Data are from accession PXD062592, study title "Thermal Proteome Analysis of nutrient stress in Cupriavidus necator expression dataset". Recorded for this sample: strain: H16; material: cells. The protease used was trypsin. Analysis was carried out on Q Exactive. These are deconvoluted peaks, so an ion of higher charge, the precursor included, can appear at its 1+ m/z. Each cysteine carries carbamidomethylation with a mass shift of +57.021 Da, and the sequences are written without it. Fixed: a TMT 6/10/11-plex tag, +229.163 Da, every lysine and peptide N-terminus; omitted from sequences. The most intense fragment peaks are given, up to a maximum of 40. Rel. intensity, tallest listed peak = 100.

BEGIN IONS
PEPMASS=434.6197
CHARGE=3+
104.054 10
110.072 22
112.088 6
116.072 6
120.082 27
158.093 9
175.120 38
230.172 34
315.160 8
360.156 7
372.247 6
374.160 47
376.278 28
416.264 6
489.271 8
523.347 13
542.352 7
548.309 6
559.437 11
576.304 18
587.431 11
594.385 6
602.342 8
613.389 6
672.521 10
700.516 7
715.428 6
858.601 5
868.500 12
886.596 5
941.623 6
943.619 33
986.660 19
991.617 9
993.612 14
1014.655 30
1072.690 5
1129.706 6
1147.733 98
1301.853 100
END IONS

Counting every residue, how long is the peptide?
Peptide length = 7 residues.

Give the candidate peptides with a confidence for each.
KIWGAIR
Estimated confidence: very strong

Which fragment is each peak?
p at 1301.853, y_1 at 175.120, cleaved tag at 230.172, b_4 at 943.619, b_5 at 1014.655, a_5 at 986.660, b_1 at 587.431, a_1 at 559.437, a_2 at 672.521, y_1-NH3 at 158.093, y_5 at 602.342, b_2 at 700.516, y_4 at 416.264, R-NH3 immonium at 112.088, y_6 at 715.428, a_3 at 858.601, b_3 at 886.596